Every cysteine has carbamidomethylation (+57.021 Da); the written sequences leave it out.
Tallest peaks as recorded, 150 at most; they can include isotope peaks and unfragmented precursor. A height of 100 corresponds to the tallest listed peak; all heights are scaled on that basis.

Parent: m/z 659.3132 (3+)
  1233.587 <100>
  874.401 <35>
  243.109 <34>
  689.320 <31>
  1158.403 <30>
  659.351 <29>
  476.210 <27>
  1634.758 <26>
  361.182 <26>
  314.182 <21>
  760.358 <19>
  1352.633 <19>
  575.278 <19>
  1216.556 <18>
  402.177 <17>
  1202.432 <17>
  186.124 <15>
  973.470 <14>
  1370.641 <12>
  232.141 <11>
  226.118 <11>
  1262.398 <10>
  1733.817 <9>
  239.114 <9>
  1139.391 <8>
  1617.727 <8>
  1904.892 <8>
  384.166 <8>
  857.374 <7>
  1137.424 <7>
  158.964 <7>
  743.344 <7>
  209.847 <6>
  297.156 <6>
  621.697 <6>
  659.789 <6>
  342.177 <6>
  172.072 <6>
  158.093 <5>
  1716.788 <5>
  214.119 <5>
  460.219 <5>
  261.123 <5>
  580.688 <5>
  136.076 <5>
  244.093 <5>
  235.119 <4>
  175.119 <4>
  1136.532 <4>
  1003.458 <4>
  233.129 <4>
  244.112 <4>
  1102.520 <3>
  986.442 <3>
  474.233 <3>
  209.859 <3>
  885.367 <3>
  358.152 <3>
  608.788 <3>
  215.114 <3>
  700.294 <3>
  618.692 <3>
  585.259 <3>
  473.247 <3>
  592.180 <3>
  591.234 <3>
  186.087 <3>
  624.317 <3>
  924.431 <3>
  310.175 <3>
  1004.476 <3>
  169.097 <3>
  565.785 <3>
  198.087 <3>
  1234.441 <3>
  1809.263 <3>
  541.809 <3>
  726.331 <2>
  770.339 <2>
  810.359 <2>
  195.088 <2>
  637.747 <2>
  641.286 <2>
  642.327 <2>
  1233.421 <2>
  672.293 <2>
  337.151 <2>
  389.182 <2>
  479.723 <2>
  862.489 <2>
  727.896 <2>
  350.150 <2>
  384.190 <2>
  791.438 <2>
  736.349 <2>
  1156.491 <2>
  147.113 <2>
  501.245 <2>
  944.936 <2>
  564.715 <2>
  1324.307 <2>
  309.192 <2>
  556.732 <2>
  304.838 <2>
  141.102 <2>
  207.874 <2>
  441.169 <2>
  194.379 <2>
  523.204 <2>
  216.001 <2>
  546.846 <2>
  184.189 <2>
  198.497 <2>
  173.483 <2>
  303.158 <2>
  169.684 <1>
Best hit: AGNVYTHPYVNANVDEGR
Confidence in the match: almost certain, 99%
Chemical formula: C85H126N26O29 | Theoretical neutral mass: 1974.9184 Da | Explained intensity: 66% | Bond coverage: 17 of 17 | From protein: Putative SAM-dependent methyltransferase (NVIE_019750, A0A060HRS8) | Position in protein: 385-402 | Taxon: Nitrososphaera viennensis | Measured neutral mass: 1974.918 Da
Fragment ions:
  136.076 imm Y
  158.093 y1-NH3
  172.072 int(GN)
  175.119 y1
  186.087 int(NA)
  186.124 int(NV-CO)
  214.119 int(NV)
  215.114 a3
  232.141 y2
  233.129 int(PY-CO)
  235.119 int(HP)
  239.114 int(TH)
  243.109 b3
  244.112 b3 isotope
  261.123 int(PY)
  314.182 a4
  342.177 b4
  361.182 y3
  384.166 int(YTH-H2O)
  402.177 int(YTH)
  474.233 int(PYVN)
  476.210 y4
  501.245 int(VYTH)
  575.278 y5
  608.788 b11^2+
  672.293 y6-NH3
  689.320 y6
  736.349 y13^2+
  743.344 b7
  760.358 y7
  857.374 y8-NH3
  874.401 y8
  924.431 y16^2+
  973.470 y9
  986.442 b9-NH3
  1003.458 b9
  1102.520 b10
  1136.532 y10
  1233.587 y11
  1352.633 y12-H2O
  1370.641 y12
  1617.727 y14-NH3
  1634.758 y14
  1716.788 y15-NH3
  1733.817 y15
  1904.892 y17

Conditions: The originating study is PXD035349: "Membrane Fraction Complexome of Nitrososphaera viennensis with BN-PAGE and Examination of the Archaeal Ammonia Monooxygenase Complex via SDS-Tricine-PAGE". The sample analysed here came from Nitrososphaera viennensis EN76. Recorded for this sample: strain: EN76; material: membrane fraction; medium: freshwater medium with ammonium chloride and pyruvate; setting: continuous bioreactor culture; extract: n-dodecyl-beta-D-maltoside solubilised membrane proteins, gel bands. Digestion of the proteins employed trypsin. Mass spectrometer: Q Exactive HF. Multiply charged fragments may be listed at their singly charged m/z, since the data were charge-deconvoluted.